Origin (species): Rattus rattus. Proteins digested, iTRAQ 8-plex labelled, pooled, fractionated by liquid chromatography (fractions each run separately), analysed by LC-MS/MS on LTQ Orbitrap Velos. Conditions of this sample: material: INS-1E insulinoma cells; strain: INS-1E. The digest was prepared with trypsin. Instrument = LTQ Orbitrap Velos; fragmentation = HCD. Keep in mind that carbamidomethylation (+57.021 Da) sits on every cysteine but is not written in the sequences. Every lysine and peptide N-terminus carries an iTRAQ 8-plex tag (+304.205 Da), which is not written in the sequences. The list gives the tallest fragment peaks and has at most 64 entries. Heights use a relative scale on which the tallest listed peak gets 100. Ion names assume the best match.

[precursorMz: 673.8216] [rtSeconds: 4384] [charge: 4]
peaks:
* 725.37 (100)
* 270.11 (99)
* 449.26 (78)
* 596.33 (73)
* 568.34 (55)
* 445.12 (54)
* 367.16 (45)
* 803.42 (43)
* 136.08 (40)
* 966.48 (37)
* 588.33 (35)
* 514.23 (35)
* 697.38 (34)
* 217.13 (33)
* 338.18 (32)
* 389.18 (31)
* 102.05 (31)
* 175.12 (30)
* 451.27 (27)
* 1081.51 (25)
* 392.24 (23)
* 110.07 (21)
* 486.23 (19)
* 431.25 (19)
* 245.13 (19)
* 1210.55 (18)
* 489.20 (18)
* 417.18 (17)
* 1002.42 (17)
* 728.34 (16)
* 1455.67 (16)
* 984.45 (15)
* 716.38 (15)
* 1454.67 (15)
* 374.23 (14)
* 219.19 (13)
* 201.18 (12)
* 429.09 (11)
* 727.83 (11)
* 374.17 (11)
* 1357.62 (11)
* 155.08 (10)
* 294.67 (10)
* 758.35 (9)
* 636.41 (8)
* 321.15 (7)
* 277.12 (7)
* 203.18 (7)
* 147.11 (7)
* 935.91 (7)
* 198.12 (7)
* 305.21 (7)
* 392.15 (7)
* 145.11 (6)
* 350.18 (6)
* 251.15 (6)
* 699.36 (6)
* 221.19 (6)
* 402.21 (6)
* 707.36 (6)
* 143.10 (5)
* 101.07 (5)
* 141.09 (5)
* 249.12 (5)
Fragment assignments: 175.12 = y_1; 338.18 = y_2; 451.27 = y_3; 588.33 = y_4; 294.67 = y_4²⁺; 716.38 = y_5; 803.42 = y_6; 402.21 = y_6²⁺; 966.48 = y_7; 1081.51 = y_8; 1210.55 = y_9; 1357.62 = y_10; 1454.67 = y_11; 727.83 = y_11²⁺; 935.91 = y_15²⁺; 984.45 = y_16²⁺; 392.24 = b_1; 449.26 = b_2; 596.33 = b_3; 725.37 = b_4; 321.15 = y_2-NH3; 699.36 = y_5-NH3; 350.18 = y_5-NH3²⁺; 431.25 = b_2-H2O; 707.36 = b_4-H2O; 568.34 = a_3; 697.38 = a_4; 155.08 = int. PG; 217.13 = int. FP-CO; 245.13 = int. FP; 249.12 = int. FE-CO; 251.15 = int. HI; 270.11 = int. PGD; 277.12 = int. FE; 367.16 = int. PPGD; 374.17 = int. FEP; 392.15 = int. FED; 417.18 = int. PGDF; 489.20 = int. PFED; 514.23 = int. PPGDF; 101.07 = imm Q; 102.05 = imm E; 110.07 = imm H; 136.08 = imm Y; 305.21 = cleaved tag; 728.34 = y_11²⁺ iso1; 1455.67 = y_11 iso1
Best match: SGFEPPGDFPFEDYSQHIYR, near certain, 99%
Modified residues: only the fixed ones
Elemental formula: C118[13C]7H170N29[15N]O37
Precursor error: +0.9 ppm
Intensity explained: 84%
Backbone bonds with an ion: 16 of 19
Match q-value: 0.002
Protein: Formin-binding protein 1-like (Fnbp1l, Q2HWF0)
Order taken from the database: P6-F9